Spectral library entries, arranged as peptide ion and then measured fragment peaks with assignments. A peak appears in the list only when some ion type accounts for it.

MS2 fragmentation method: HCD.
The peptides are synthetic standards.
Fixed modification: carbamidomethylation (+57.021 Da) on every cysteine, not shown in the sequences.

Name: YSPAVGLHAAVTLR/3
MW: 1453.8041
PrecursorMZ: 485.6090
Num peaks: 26
110.072 43 immonium H
136.076 90 immonium Y
141.102 20 internal-PA-CO
169.097 37 internal-PA
175.119 35 y1
223.108 90 a2
251.103 26 b2
251.151 11 internal-LH
268.166 17 internal-PAV
325.187 17 internal-PAVG
384.229 33 y7^2
389.250 12 y3
402.244 100 y12^3
438.273 18 internal-PAVGL
469.285 33 y9^2
488.324 12 y4
518.817 54 y10^2
554.337 81 y11^2
559.356 49 y5
602.863 86 y12^2
630.395 81 y6
646.376 15 y13^2
767.452 51 y7
880.531 8 y8
937.560 40 y9
1036.634 13 y10
Est. probability: 99%

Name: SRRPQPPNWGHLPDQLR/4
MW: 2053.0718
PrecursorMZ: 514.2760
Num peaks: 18
110.071 35 immonium H
159.092 5 immonium W
175.119 11 y1
314.675 12 y5^2
416.262 11 y3
438.558 18 b11^3
467.254 9 b8^2
476.255 4 b12^3
531.292 6 y4
560.293 5 b9^2
588.805 100 b10^2
608.325 4 b5-NH3
611.320 5 y5-NH3
628.341 83 y5
657.334 32 b11^2
713.874 4 b12^2
714.371 6 b12^2+i
741.429 11 y6
Est. probability: 99%

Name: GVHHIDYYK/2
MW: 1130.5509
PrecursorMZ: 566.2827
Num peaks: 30
110.072 5 immonium H
129.103 9 a2
130.086 2 y1-NH3
136.076 2 immonium Y
147.113 13 y1
157.097 2 b2
276.146 8 b3-H2O
294.156 28 b3
310.177 7 y2
403.222 4 a4
411.698 2 b7^2
419.708 3 y6^2
431.216 9 b4
473.239 25 y3
479.233 6 y7-H2O^2
488.238 100 y7^2
493.228 6 b8^2
503.237 2 internal-HHID
529.238 4 internal-HIDY
537.772 4 y8^2
544.302 8 b5
557.281 19 p-H2O^2
588.265 8 y4
659.326 24 b6
701.352 15 y5
822.392 8 b7
838.410 37 y6
957.457 2 y7-H2O
975.468 6 y7
985.455 17 b8
Est. probability: 99%

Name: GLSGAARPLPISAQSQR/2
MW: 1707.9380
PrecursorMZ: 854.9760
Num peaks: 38
143.118 9 a2
158.092 4 y1-NH3
171.113 5 b2
175.119 51 y1
216.098 12 internal-QS
286.150 9 y2-NH3
358.210 7 a5
373.181 9 y3-NH3
386.205 5 b5
390.212 4 y3
457.241 5 b6
585.347 5 a7
589.311 4 y5
596.317 7 b7-NH3
613.342 27 b7
618.344 7 y11-NH3^2
676.337 5 y6
795.489 8 a9
823.488 17 b9
845.974 46 p-H2O^2
869.446 4 y8-NH3
886.473 35 y8
999.556 5 y9
1005.617 9 a11
1033.611 14 b11
1079.597 4 y10-NH3
1096.611 100 y10
1120.647 8 b12
1163.690 12 a13
1191.678 12 b13
1235.685 11 y11-NH3
1291.754 8 a14
1306.729 10 y12-NH3
1319.745 11 b14
1378.782 5 a15
1406.763 7 b15
1521.822 4 y15-NH3
1534.832 11 b16
Est. probability: 99%